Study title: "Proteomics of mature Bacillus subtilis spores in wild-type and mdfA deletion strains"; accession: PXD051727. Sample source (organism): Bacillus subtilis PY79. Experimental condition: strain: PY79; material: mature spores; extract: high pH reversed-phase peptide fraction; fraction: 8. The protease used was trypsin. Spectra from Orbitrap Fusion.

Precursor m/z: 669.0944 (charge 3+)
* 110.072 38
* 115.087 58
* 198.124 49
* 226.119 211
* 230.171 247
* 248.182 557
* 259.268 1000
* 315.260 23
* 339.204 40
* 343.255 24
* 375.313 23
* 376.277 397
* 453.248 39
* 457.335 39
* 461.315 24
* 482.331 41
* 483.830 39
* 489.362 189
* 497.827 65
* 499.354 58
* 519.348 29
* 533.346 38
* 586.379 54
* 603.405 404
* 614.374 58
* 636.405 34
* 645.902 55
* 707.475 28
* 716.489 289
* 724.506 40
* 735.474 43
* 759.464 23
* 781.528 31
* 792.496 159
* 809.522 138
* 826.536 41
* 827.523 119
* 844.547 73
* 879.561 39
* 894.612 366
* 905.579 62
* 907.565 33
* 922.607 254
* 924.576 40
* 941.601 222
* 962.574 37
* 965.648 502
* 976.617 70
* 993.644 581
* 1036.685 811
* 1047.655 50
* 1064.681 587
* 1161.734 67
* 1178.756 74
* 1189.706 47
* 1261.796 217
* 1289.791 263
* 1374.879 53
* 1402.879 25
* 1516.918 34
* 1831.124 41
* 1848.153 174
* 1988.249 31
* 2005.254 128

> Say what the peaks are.
mz,ion
198.124,int PQ-CO
226.119,int PQ
230.171,cleaved tag
315.260,a1
339.204,int PQI
343.255,b1
376.277,y1
453.248,int PQIN
482.331,b2-NH3
489.362,y2
499.354,b2
586.379,y3-NH3
603.405,y3
636.405,b4-NH3
716.489,y4
735.474,b5-NH3
781.528,a6
792.496,b6-NH3
809.522,b6
827.523,y5-NH3
844.547,y5
894.612,a7
905.579,b7-NH3
922.607,b7
924.576,y6-NH3
941.601,y6
965.648,a8
976.617,b8-NH3
993.644,b8
1036.685,a9
1047.655,b9-NH3
1064.681,b9
1161.734,b10
1261.796,a11
1289.791,b11
1374.879,a12
1402.879,b12
1516.918,b13

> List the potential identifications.
(tmt)-LRPGVGLAAPQINIK(tmt)
Certainty: very high
Also possible: none in contention